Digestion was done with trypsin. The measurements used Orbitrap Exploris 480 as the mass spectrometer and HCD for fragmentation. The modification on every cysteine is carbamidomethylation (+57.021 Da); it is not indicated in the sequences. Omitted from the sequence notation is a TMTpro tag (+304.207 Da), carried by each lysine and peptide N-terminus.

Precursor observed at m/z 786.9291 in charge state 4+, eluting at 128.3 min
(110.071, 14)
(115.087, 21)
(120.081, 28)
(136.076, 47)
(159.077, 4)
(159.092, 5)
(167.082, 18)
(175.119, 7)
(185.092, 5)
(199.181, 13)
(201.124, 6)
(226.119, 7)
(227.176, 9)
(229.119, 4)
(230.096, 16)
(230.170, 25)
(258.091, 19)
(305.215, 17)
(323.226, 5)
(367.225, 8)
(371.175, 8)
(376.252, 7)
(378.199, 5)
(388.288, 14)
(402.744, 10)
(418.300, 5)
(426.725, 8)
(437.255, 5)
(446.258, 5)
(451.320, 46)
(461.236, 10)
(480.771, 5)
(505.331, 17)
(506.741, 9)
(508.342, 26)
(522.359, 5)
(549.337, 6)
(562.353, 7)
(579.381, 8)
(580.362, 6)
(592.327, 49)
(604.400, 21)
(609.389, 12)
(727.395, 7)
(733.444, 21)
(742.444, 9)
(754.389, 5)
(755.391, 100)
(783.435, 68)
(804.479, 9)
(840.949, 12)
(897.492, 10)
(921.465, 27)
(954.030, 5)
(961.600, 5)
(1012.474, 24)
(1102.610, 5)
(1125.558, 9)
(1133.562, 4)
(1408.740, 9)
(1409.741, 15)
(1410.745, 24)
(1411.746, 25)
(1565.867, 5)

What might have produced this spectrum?
ATDYPCLLILDPQNEFETLRK
Assignment confidence: 99%

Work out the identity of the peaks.
451.320 is y1; 549.337 is y6²⁺; 1565.867 is y10; 783.435 is y10²⁺; 840.949 is y11²⁺; 897.492 is y12²⁺; 954.030 is y13²⁺; 376.252 is b1; 592.327 is b3; 755.391 is b4; 1012.474 is b6; 1125.558 is b7; 727.395 is a4; 199.181 is int(LL-CO); 201.124 is int(LD-CO); 226.119 is int(PQ); 227.176 is int(LL); 229.119 is int(LD); 230.096 is int(PC-CO); 258.091 is int(PC); 371.175 is int(PCL); 120.081 is imm(F); 136.076 is imm(Y); 305.215 is cleaved tag

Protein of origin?
TBC1 domain family member 13 (TBC1D13, Q9NVG8), residues 140 to 160.

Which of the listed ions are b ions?
b1, b3, b4, b6 and b7.